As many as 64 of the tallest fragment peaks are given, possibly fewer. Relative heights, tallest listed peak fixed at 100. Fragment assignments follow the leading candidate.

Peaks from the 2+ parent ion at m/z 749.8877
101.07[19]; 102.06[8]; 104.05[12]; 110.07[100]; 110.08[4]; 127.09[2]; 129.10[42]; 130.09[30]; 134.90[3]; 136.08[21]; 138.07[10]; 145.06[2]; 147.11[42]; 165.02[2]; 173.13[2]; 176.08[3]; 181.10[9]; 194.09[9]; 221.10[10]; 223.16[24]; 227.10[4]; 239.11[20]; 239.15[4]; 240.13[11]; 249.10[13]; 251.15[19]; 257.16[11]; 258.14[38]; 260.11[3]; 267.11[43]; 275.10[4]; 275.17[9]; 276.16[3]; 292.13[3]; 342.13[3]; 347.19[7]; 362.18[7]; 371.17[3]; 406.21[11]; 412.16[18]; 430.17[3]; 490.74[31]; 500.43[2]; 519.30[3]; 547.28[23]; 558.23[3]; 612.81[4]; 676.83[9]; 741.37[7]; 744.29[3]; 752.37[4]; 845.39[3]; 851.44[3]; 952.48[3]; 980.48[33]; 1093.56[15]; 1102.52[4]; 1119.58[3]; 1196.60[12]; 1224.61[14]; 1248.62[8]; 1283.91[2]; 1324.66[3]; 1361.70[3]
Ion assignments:
| m/z | ion |
|---|---|
| 147.11 | y1 |
| 275.17 | y2 |
| 406.21 | y3 |
| 519.30 | y4 |
| 1119.58 | y9 |
| 1248.62 | y10 |
| 1361.70 | y11 |
| 251.15 | b2 |
| 851.44 | b7 |
| 980.48 | b8 |
| 490.74 | b8++ |
| 1093.56 | b9 |
| 547.28 | b9++ |
| 1224.61 | b10 |
| 612.81 | b10++ |
| 676.83 | b11++ |
| 129.10 | y1-H2O |
| 130.09 | y1-NH3 |
| 257.16 | y2-H2O |
| 258.14 | y2-NH3 |
| 362.18 | b3-H2O |
| 223.16 | a2 |
| 952.48 | a8 |
| 1196.60 | a10 |
| 741.37 | p-NH3++ |
| 260.11 | MQ internal |
| 101.07 | immonium Q |
| 102.06 | immonium E |
| 104.05 | immonium M |
| 110.07 | immonium H |
Putative peptide: HLESRVEEIMQK
Certainty: confident
Other contenders: -
Formula: C63H107N19O21S
Theoretical neutral mass: 1497.7610 Da
Explained intensity: 70%
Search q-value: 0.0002
Precursor neutral mass: 1497.761 Da

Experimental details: The sample was taken from Mus musculus. Recorded for this sample: treatment: germ-free. Proteolytic enzyme: trypsin. The fragmentation method was HCD.